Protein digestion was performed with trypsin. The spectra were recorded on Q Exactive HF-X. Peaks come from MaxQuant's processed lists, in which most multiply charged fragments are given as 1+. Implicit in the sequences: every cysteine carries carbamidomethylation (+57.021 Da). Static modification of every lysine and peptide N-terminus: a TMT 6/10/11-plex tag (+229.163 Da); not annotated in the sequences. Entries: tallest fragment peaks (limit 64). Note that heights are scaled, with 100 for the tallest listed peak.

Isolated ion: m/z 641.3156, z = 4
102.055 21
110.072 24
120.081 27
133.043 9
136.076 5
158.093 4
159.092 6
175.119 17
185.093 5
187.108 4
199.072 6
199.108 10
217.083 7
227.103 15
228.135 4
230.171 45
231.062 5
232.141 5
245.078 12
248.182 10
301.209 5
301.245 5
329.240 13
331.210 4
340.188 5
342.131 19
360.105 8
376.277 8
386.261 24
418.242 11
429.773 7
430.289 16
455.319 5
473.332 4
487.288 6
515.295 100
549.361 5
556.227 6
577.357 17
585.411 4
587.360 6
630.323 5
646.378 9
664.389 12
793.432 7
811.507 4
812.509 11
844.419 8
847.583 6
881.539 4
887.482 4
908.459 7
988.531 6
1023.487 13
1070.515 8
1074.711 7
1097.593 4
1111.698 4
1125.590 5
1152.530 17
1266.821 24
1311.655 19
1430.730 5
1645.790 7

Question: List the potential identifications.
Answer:
1. VTFSEDDEIINPEDVDPSVGR, very strong, 99%

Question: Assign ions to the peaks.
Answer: {"175.119": "y1", "232.141": "y2", "331.210": "y3", "418.242": "y4", "515.295": "y5", "630.323": "y6", "844.419": "y8", "1070.515": "y10", "329.240": "b1", "430.289": "b2", "577.357": "b3", "664.389": "b4", "793.432": "b5", "908.459": "b6", "1023.487": "b7", "1152.530": "b8", "158.093": "y1-17", "646.378": "b4-18", "301.245": "a1", "549.361": "a3", "185.093": "int PS", "187.108": "int SV", "199.072": "int SE-18", "199.108": "int PE-28", "217.083": "int SE", "227.103": "int PE", "228.135": "int IN", "231.062": "int DD", "245.078": "int ED", "342.131": "int PED", "360.105": "int EDD", "556.227": "int PEDVD", "102.055": "immonium E", "120.081": "immonium F", "230.171": "cleaved tag"}

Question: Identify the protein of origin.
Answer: Nuclear inhibitor of protein phosphatase 1 (PPP1R8, Q12972), residues 201 to 221.

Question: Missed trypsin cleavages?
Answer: The peptide contains none.

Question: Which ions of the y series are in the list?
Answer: y1, y2, y3, y4, y5, y6, y8 and y10.